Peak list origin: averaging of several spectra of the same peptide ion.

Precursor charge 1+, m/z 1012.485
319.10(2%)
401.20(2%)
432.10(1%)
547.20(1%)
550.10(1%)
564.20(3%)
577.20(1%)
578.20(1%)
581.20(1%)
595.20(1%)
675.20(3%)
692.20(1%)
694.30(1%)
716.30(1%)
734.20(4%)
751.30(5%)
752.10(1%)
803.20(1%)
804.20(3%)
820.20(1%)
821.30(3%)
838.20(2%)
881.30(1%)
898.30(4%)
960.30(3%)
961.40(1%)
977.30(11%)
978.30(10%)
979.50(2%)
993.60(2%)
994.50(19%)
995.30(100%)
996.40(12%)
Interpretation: NFGLYNER
Confidence in the match: confident, 99%
Elemental formula: C45H65N13O14
Intensity explained: 61%
Bond coverage: 2 of 7
Protein match: Aspartate aminotransferase (aspC, P00509)
Protein positions: 247-254
Order not fixed by the main ion series: G3-R8
Marked peaks:
mz,ion
751.30,y_6
898.30,y_7
994.50,prec-H2O
995.30,prec-NH3

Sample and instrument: The sample comes from Escherichia coli. The peptide ions were fragmented by CID. Expect fragment mass errors of up to 0.5 m/z.